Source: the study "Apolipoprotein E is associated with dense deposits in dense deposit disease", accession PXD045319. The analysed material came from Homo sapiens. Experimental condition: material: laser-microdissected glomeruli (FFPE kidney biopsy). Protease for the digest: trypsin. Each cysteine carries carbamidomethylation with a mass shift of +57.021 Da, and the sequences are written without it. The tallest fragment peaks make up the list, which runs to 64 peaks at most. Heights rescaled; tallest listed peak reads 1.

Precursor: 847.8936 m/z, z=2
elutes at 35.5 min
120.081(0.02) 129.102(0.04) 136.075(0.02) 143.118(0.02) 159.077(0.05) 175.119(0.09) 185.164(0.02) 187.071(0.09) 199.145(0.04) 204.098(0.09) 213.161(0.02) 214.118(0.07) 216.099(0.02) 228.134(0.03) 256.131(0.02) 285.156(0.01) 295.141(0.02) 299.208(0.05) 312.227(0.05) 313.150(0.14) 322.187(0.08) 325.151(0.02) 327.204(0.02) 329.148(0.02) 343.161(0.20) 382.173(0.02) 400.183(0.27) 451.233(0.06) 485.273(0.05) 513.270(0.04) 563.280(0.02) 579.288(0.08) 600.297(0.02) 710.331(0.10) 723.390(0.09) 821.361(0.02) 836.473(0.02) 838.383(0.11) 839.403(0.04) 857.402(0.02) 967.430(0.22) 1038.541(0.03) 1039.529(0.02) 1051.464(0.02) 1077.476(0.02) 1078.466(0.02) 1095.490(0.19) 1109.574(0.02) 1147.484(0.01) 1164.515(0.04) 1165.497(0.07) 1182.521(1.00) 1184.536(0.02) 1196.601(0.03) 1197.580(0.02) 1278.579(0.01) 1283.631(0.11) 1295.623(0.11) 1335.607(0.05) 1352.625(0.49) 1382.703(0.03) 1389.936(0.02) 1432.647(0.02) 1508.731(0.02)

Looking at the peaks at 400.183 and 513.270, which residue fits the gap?
The interval measures 113.087 and matches leucine or isoleucine (L/I), residue mass 113.084.

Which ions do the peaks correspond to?
| m/z | ion |
|---|---|
| 175.119 | y1 +R |
| 322.187 | y2 +F |
| 451.233 | y3 +E |
| 579.288 | y4 +Q |
| 710.331 | y5 +M |
| 838.383 | y6 +Q |
| 967.430 | y7 +E |
| 1095.490 | y8 +Q |
| 1182.521 | y9 +S |
| 1352.625 | y11 +GI |
| 1508.731 | y12 +K(+27.99) |
| 187.071 | b2 +DA |
| 343.161 | b3 +K(+27.99) |
| 400.183 | b4 +G |
| 513.270 | b5 +I |
| 600.297 | b6 +S |
| 857.402 | b8 +QE |
| 821.361 | y6-NH3 |
| 1077.476 | y8-H2O |
| 1078.466 | y8-NH3 |
| 1164.515 | y9-H2O |
| 1165.497 | y9-NH3 |
| 1278.579 | y10-NH3 |
| 1335.607 | y11-NH3 |
| 325.151 | b3-H2O |
| 382.173 | b4-H2O |
| 159.077 | a2 |
| 485.273 | a5 |
| 214.118 | int. K(+27.99)G |
| 216.099 | int. SQ |
| 228.134 | int. AK(+27.99) |
| 285.156 | int. AK(+27.99)G |
| 327.204 | int. K(+27.99)GI |
| 120.081 | immonium F |

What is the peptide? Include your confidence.
DAK(+27.99)GISQEQMQEFR
Certainty: highly likely
Runners-up: none close

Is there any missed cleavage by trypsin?
Count: 0.

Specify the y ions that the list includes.
y1, y2, y3, y4, y5, y6, y7, y8, y9, y11 and y12.

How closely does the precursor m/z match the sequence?
Against the calculated m/z of 847.8938, the error is -0.2 ppm.